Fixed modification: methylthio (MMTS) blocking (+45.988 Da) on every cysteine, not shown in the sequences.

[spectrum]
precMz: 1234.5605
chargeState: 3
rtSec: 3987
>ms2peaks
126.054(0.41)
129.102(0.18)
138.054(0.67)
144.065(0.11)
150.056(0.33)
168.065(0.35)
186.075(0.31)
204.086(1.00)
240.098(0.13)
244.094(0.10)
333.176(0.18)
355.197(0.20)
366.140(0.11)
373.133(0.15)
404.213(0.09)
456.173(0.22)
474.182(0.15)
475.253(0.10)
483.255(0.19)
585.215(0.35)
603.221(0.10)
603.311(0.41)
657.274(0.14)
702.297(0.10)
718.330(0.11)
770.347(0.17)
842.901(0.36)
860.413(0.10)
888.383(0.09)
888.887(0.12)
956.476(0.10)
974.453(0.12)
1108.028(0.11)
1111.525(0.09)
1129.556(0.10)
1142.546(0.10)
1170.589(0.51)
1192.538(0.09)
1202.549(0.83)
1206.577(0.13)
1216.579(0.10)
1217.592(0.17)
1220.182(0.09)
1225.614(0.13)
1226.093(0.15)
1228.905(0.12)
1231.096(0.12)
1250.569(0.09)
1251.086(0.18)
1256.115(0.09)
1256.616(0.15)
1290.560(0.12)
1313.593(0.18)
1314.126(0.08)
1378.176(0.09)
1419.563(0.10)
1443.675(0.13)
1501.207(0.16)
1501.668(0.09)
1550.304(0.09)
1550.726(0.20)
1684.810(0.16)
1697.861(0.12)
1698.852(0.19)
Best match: [Acetyl]-SQDTEVDMKDVELNELEPEKQPMNAADGAAAGEK
Certainty: 0.99
Competing matches: none in contention
Chemical formula: C152H245N41O62S2
Calculated mass: 3700.6720 Da
Mass error: -3.3 ppm
Matched intensity: 44%
Cleavages seen: 17 of 33
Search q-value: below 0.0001
Protein: Amino acid transporter heavy chain SLC3A2 (Slc3a2, P10852)
Residues: 2-35
Interpreted peaks: 129.102 y1-H2O, 240.098 b2-H2O, 244.094 int ADG, 333.176 y3, 355.197 int PEK, 373.133 b3, 404.213 y4, 456.173 b4-H2O, 474.182 b4, 475.253 y5, 483.255 int PEKQ, 585.215 b5-H2O, 603.221 b5, 603.311 y7, 702.297 b6, 718.330 y8, 842.901 y17++, 860.413 y10, 888.383 b15++, 888.887 b15++ M+1, 974.453 y11, 1202.549 y13, 1206.577 y23++, 1228.905 prec-NH3+++, 1250.569 b21++, 1256.115 y24++, 1256.616 y24++ M+1, 1290.560 b11, 1313.593 y25++, 1684.810 y17

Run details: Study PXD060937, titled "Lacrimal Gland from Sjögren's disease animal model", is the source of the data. The sample was prepared from Mus musculus. Recorded for this sample: material: lacrimal gland; strain: BALB/c; health: healthy control; time: 38 weeks of age; extract: urea lysate, S-Trap tryptic digest. The proteins were cleaved with trypsin. Note that the data were acquired on Orbitrap Fusion ETD with HCD fragmentation.